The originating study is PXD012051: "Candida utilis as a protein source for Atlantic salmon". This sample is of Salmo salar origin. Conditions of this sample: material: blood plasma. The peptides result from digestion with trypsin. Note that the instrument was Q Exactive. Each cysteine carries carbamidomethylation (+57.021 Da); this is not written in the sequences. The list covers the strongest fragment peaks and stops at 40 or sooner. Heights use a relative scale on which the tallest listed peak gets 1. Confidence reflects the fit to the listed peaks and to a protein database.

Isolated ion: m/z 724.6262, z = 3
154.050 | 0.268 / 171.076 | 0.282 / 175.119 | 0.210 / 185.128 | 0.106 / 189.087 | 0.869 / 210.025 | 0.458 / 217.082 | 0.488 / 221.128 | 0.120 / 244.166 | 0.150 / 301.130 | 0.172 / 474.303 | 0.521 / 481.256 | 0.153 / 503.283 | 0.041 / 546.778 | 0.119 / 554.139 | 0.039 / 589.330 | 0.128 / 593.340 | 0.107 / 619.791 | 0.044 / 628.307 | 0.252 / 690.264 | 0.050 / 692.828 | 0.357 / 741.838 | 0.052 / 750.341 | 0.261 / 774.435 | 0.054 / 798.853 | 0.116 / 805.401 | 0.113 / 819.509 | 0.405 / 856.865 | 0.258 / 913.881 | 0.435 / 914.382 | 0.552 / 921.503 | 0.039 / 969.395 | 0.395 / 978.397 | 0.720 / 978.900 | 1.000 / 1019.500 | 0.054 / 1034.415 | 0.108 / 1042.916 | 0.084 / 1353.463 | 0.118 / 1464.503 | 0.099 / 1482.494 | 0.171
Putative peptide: SEEDDD[Dehydrated]DEYMRSEDIVSR (confidence 75%) / SEEDD[Dehydrated]DDEYMRSEDIVSR (confidence 5%) / SEED[Dehydrated]DDDEYMRSEDIVSR (confidence 5%)
The peaks do not settle the modification site.
Ions assigned, taking the likeliest candidate:
175.119 → y1
189.087 → a2
217.082 → b2
474.303 → y4
481.256 → y8^2+
546.778 → y9^2+
589.330 → y5
619.791 → y10-NH3^2+
628.307 → y10^2+
692.828 → y11^2+
741.838 → y12-NH3^2+
750.341 → y12^2+
798.853 → y13^2+
805.401 → y7
913.881 → y15^2+
914.382 → y15^2+ M+1
969.395 → y16-H2O^2+
978.397 → y16^2+
978.900 → y16^2+ M+1
1034.415 → y17-NH3^2+
1042.916 → y17^2+